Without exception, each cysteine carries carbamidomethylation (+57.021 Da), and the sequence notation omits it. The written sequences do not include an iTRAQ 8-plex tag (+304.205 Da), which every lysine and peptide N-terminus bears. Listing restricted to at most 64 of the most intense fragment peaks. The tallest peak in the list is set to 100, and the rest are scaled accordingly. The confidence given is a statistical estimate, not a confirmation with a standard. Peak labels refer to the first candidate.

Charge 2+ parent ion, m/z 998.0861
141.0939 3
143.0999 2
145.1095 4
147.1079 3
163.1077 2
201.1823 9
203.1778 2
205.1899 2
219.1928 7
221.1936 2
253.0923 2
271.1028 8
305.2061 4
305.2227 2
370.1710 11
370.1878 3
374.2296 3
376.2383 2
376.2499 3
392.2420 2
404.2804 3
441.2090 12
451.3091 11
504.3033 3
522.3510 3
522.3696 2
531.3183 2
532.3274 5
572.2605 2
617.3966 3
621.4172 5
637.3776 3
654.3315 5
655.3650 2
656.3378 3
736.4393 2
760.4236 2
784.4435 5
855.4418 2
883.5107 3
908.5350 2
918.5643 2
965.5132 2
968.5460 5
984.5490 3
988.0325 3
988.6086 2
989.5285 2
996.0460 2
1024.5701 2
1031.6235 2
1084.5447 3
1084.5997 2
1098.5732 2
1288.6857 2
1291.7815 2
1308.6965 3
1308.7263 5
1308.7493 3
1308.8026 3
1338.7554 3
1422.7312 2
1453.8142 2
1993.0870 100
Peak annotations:
621.4172  y3
736.4393  y4
1291.7815  y9
376.2499  b1
504.3033  b3
617.3966  b4
918.5643  b7
1031.6235  b8
637.3776  y9-18^2+
Sequence: AAGISTLLIDDGLK
Chance of being right: 90%
Chemical formula: C75[13C]14H155N21[15N]2O27; Calculated monoisotopic mass: 1994.1873 Da; Precursor mass error: -14.9 ppm; Bond coverage: 8 of 13; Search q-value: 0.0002; Protein's organism: Arachis hypogaea

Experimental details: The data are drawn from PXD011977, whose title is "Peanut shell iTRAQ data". Species sampled: Arachis hypogaea. Sample conditions: run type: fraction series; material: shell; extract: high-pH reversed-phase peptide fraction; itraq channels: mixed treatment conditions. The protease used was trypsin. Instrument: TripleTOF 5600.